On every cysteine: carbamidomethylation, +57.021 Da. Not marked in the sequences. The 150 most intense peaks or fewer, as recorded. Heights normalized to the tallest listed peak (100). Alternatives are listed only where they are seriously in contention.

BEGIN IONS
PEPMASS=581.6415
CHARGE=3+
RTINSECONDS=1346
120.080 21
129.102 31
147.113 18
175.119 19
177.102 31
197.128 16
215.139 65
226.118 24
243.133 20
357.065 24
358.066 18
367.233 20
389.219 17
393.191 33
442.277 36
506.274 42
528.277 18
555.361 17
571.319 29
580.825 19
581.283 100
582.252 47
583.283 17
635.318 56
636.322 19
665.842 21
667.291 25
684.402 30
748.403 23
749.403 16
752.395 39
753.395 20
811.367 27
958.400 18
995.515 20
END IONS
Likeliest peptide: ELGIKNDPQLELAM(ox)R
Reliability: near certain
Modifications: oxidation on M14
Formula: C74H127N21O25S
Explained intensity: 51%
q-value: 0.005
Observed mass: 1741.903 Da
Order not shown by the fragments: E1-L2, G3-I4, K5-Q9, A13-M14
Peaks accounted for: y1 at 175.119, a2 at 215.139, int. PQ at 226.118, b2 at 243.133, y3 at 393.191, y4-CH4SO at 442.277, y4 at 506.274, y5-CH4SO at 571.319, y5 at 635.318, y5 iso1 at 636.322, y11^2+ at 665.842, y6-CH4SO at 684.402, y6 at 748.403, y6 iso1 at 749.403, b7-H2O at 752.395, b7-H2O iso1 at 753.395, b9 at 995.515

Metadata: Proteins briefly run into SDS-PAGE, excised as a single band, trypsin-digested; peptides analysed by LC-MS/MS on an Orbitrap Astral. The protein sample was treated with trypsin for digestion. Analysis was carried out on Orbitrap Astral.